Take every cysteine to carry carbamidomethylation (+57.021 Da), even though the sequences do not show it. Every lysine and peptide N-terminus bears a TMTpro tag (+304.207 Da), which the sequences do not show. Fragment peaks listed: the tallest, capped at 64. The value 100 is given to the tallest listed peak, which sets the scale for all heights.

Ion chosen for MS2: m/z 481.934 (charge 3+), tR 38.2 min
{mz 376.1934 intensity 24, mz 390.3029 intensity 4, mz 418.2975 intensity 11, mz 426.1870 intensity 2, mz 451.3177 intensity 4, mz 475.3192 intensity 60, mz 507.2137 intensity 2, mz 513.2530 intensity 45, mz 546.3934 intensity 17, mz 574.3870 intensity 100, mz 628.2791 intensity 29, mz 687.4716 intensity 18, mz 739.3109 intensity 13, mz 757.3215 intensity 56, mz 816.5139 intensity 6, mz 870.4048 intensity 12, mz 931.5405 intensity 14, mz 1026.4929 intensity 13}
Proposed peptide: LGVIEDHSNR
Confidence: firm
Modified residues: only the fixed ones; Calculated mass: 1442.7802 Da; Matched intensity: 98%; Cleavages seen: 7 of 9; Precursor neutral mass: 1442.780 Da; Stretches of unproven order: S8-R10
Assigned peaks: [(376.1934, "y3"), (513.2530, "y4"), (628.2791, "y5"), (757.3215, "y6"), (870.4048, "y7"), (1026.4929, "y9"), (418.2975, "b1"), (475.3192, "b2"), (574.3870, "b3"), (687.4716, "b4"), (816.5139, "b5"), (931.5405, "b6"), (739.3109, "y6-18"), (390.3029, "a1"), (546.3934, "a3")]

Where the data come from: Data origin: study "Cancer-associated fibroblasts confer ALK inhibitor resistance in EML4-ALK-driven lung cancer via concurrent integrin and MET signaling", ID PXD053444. The sample was obtained from Homo sapiens. Experimental condition: run type: fraction series; extract: whole proteome (no phospho-enrichment); tmt channels: vehicle (DMSO) or ALK inhibitor (AL1), monoculture or coculture with fibroblasts, 4 replicates each; fraction: 12. The proteins underwent trypsin digestion. For these measurements the instrument was Q Exactive.